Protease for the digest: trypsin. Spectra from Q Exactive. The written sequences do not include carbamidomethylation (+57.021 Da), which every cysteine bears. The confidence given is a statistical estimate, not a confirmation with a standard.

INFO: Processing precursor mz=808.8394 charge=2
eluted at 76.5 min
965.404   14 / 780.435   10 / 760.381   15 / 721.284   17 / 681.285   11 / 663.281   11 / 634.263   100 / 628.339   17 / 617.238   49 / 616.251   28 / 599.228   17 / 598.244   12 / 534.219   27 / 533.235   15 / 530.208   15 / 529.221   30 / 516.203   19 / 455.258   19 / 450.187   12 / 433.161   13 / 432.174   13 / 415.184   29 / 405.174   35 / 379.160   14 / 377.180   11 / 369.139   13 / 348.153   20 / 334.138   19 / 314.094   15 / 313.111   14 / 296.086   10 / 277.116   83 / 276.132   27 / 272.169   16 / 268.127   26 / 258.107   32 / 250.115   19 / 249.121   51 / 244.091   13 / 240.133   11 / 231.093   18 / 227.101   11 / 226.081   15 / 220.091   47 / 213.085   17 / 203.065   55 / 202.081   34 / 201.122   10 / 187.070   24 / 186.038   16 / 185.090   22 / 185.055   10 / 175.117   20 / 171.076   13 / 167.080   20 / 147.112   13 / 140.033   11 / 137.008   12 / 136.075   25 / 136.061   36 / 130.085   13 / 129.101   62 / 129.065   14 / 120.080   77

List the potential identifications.
* FEAGEFQSSPSTENS (prob. 0.99)

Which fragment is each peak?
y2 220.091, y6 634.263, b2 277.116, b3 348.153, b4 405.174, b5 534.219, b6 681.285, y2-H2O 202.081, y2-NH3 203.065, y4-H2O 432.174, y6-H2O 616.251, y6-NH3 617.238, b5-H2O 516.203, b6-H2O 663.281, b9-H2O 965.404, a2 249.121, a4 377.180, int. AG 129.065, int. SP-H2O 167.080, int. SP 185.090, int. GE 187.070, int. EN-H2O 226.081, int. EN 244.091, int. EAG 258.107, int. FQ 276.132, int. GEF 334.138, int. PSTEN 529.221, immonium F 120.080

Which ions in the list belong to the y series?
y2 and y6.

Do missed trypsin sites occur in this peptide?
No site was missed.

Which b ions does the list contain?
b2, b3, b4, b5 and b6.